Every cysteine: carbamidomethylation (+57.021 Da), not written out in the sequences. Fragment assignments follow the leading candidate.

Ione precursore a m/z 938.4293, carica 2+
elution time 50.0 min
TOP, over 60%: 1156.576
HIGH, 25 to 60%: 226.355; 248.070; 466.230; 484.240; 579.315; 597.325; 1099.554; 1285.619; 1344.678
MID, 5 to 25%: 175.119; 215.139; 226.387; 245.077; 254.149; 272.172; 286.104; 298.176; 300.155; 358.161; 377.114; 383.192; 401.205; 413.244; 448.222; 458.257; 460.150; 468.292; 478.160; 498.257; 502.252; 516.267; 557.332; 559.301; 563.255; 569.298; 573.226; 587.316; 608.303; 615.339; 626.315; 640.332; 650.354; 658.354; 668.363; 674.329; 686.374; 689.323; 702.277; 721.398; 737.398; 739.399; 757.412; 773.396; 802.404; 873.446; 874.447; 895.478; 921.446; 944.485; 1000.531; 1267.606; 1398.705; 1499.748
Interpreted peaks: y1 +R 175.119, y2 +P 272.172, y4 +TW 559.301, y5 +D 674.329, y6 +V 773.396, y7 +T 874.447, y9 +PQ 1099.554, y10 +G 1156.576, y11 +E 1285.619, y12 +L 1398.705, y13 +T 1499.748, b2 +SC 248.070, b3 +E 377.114, b4 +T 478.160, y11-18 1267.606, b4-18 460.150, b6-18 702.277, TL internal 215.139, LEG internal 300.155, TLEG internal 401.205
ID: SCETLEGPQTVDTWPR
Assignment confidence: confident, 99%
Lower-ranked matches: -
Mods: only the fixed ones
Calculated mass: 1874.8469 Da
Precursor error: -1.5 ppm
Explained intensity: 43%
Species: Homo sapiens
Residues whose order the peaks leave open: S1-C2, P8-Q9, T13-W14

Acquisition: The origin of the sample is Homo sapiens. Recorded for this sample: strain: MCF7; material: cells; extract: pan-14-3-3 immunoprecipitation. Peptides were generated by digestion with trypsin. The instrument was Orbitrap Exploris 480, and the fragmentation method was HCD.